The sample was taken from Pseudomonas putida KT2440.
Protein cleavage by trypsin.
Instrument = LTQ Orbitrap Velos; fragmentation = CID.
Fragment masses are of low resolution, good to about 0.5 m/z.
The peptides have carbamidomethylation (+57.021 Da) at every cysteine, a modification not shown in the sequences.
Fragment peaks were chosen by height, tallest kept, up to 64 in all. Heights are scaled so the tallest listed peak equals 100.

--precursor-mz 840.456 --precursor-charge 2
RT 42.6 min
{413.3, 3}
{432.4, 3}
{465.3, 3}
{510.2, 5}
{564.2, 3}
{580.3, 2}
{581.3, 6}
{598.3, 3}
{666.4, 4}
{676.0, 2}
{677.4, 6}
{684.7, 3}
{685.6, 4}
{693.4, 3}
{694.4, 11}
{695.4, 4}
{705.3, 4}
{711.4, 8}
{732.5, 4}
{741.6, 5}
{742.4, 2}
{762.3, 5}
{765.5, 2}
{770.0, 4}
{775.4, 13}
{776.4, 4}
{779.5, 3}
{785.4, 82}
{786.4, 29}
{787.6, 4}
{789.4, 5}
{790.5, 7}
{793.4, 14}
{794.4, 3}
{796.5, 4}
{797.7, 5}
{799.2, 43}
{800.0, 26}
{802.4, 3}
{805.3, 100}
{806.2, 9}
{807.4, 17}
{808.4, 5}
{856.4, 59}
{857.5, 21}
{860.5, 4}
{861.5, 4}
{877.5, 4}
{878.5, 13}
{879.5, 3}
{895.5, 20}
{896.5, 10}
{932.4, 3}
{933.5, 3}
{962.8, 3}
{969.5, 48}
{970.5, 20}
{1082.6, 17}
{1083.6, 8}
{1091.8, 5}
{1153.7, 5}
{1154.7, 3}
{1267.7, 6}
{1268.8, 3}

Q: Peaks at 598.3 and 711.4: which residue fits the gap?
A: The distance between the peaks is 113.1, which fits the residue mass of leucine or isoleucine (L/I), 113.1.

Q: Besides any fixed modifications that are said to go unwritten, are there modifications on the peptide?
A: No, none to report.

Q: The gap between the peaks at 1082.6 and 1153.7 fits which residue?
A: Measured gap 71.1 versus residue mass 71.0: a match to alanine (A).

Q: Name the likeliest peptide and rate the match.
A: AGVNANAILAPQQGVTR
Certainty: 99%
Alternative assignments: nothing close

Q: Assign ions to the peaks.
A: b5 at 413.3; b6-NH3 at 510.2; b7-H2O at 580.3; b7-NH3 at 581.3; b7 at 598.3; b8-H2O at 693.4; b8-NH3 at 694.4; b8-NH3 iso1 at 695.4; b8 at 711.4; y7 at 785.4; y7 iso1 at 786.4; y16(2+) at 805.3; b9-NH3 at 807.4; b9-NH3 iso1 at 808.4; y8 at 856.4; y8 iso1 at 857.5; b10-H2O at 877.5; b10-NH3 at 878.5; b10-NH3 iso1 at 879.5; b10 at 895.5; b10 iso1 at 896.5; y9 at 969.5; y9 iso1 at 970.5; y10 at 1082.6; y10 iso1 at 1083.6; y11 at 1153.7; y11 iso1 at 1154.7; y12 at 1267.7; y12 iso1 at 1268.8

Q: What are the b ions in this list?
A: b5, b7, b8 and b10.

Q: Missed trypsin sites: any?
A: There are none.

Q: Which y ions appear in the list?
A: y7, y8, y9, y10, y11, y12 and y16.

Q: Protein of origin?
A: Probable efflux pump periplasmic linker TtgA (ttgA, Q88N30), residues 283 to 299.